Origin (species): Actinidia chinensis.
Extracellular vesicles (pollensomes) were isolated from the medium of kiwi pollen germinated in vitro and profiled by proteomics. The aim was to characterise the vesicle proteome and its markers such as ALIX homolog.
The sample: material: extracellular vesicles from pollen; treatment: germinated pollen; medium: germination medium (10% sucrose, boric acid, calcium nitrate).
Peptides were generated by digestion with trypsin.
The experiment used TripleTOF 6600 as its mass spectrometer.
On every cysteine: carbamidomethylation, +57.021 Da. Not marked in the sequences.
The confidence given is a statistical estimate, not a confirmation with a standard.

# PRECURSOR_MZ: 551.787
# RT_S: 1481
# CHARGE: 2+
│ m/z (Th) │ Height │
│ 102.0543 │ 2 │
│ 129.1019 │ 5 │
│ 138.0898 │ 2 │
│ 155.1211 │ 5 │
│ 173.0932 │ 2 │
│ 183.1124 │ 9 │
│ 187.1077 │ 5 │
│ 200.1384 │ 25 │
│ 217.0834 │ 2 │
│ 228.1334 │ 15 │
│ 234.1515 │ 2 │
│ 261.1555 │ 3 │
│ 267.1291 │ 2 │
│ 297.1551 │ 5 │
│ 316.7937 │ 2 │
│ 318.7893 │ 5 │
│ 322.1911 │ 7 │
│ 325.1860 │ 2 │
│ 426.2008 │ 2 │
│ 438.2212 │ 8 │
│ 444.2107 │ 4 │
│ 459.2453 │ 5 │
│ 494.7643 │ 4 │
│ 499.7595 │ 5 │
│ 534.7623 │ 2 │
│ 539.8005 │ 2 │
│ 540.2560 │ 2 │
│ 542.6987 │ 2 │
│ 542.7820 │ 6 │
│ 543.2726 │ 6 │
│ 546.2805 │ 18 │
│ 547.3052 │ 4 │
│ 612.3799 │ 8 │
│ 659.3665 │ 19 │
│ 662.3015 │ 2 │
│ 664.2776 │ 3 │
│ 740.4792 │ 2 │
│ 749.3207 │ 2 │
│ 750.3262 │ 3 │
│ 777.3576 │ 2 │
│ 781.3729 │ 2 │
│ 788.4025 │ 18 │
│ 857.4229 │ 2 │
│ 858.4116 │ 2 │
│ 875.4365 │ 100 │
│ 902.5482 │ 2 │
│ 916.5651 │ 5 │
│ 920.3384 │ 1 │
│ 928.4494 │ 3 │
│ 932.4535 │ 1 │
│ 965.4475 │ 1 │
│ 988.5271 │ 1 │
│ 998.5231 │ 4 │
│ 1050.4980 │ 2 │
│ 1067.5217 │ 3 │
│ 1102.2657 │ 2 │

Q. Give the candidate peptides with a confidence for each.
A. NLSEISHFR
Match confidence: 0.99

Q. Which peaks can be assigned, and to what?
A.
ion	m/z
y2	322.1911
y3	459.2453
y4	546.2805
y5	659.3665
y6	788.4025
y7	875.4365
y7++	438.2212
y8	988.5271
y8++	494.7643
b2	228.1334
b4	444.2107
b7	781.3729
b8	928.4494
y7-H2O	857.4229
y7-NH3	858.4116
b3-H2O	297.1551
b4-H2O	426.2008
b5-NH3	540.2560
a2	200.1384
precursor-H2O++	542.7820
precursor-NH3++	543.2726
internal SE	217.0834
immonium E	102.0543

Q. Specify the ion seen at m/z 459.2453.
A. m/z 459.2453: y3, the last 3 residues (HFR), charge 1+.

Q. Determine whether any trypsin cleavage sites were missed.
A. No missed sites.

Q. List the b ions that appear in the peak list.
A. b2, b4, b7 and b8.